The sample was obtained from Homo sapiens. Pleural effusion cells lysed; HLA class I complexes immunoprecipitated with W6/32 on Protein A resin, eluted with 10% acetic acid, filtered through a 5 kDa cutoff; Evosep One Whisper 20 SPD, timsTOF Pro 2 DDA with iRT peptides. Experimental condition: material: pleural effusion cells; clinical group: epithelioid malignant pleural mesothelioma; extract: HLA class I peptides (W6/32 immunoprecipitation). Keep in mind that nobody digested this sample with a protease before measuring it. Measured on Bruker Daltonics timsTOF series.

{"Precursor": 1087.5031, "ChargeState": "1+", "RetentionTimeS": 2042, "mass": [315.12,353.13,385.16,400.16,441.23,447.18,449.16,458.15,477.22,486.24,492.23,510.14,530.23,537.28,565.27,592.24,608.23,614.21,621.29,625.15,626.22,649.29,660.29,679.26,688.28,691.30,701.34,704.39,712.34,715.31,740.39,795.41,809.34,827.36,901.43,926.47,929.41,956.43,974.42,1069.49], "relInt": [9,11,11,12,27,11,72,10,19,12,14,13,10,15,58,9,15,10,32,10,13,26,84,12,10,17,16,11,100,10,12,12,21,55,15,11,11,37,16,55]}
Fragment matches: 315.12 is b4; 537.28 is a6; 565.27 is b6; 660.29 is y5; 712.34 is b7; 809.34 is b8-H2O; 827.36 is b8; 901.43 is y8; 1069.49 is precursor-H2O
First choice: GEAGLHFDEL (99%)
Mass error: -2.2 ppm
Explained intensity: 45%
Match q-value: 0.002
Protein match: Intraflagellar transport protein 20 homolog (IFT20, Q8IY31)
Species: Homo sapiens
Measured neutral mass: 1086.496 Da